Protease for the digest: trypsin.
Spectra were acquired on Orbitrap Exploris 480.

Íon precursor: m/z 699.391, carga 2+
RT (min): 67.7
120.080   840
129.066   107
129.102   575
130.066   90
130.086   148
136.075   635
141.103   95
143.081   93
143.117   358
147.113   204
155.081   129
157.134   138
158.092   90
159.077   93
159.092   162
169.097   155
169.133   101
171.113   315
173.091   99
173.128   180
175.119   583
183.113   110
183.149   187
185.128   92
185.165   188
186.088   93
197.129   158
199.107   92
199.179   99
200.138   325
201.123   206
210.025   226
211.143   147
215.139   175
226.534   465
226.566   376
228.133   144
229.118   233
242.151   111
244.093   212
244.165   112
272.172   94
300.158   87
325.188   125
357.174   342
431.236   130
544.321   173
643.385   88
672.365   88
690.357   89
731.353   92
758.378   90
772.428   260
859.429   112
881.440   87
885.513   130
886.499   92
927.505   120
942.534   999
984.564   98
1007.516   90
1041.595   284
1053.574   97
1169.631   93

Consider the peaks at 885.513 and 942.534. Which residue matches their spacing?
The step is 57.021; glycine (G) has residue mass 57.021 and matches it.

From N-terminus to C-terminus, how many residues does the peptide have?
Number of residues: 13.

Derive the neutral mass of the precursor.
Applying (m/z − 1.00728) × 2 yields 1396.767 Da.

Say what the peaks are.
y9+ (942.534), y1+ (175.119), b3+ (357.174), y10+ (1041.595), y7+ (772.428), b2+ (229.118), a2+ (201.123), y5+ (544.321), y4+ (431.236), y8+ (885.513), y1-NH3+ (158.092), y6+ (643.385)

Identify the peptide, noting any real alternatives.
LDQVGLEVLGQAR
Confidence in the match: 99%
Could also be: -

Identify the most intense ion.
At m/z 942.534 the ion is y9+, which denotes the last 9 residues (GLEVLGQAR), charge 1+.

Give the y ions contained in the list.
y1, y4, y5, y6, y7, y8, y9 and y10.

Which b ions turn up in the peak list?
b2 and b3.